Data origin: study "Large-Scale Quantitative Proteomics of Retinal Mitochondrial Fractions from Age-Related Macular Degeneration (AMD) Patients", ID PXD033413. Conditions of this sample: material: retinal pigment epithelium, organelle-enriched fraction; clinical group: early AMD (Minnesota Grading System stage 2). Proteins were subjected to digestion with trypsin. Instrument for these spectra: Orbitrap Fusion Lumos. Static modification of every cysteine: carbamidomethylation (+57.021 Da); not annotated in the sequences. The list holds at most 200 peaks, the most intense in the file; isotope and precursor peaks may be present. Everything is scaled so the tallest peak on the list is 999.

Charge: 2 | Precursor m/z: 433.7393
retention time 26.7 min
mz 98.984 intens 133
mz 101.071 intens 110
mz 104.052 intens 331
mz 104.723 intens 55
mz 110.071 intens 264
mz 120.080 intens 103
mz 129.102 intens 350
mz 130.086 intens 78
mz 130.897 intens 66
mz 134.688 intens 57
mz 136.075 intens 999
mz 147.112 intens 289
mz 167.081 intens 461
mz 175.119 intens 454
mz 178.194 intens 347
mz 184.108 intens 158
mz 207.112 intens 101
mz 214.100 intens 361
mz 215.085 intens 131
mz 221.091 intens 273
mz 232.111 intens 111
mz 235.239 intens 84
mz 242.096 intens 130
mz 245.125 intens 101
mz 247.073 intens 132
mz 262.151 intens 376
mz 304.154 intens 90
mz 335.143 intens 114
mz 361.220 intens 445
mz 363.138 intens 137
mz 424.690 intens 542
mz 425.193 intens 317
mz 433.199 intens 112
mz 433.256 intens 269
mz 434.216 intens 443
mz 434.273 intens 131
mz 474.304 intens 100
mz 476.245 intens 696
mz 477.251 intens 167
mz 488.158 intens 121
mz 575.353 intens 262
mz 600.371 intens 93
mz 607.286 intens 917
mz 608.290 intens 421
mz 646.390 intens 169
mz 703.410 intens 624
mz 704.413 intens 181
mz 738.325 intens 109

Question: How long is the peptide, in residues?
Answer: It contains 8 residues.

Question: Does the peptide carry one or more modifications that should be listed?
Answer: Modifications to report: none.

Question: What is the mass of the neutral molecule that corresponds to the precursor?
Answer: (m/z − 1.00728) × 2 = 865.464 Da.

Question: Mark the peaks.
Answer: 136.075 -> Y immonium | 175.119 -> y1 | 221.091 -> b2 | 474.304 -> y4 | 575.353 -> y5 | 646.390 -> y6 | 703.410 -> y7 | 704.413 -> y7 isotope

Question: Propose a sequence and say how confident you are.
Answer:
  YGATTVVR	0.99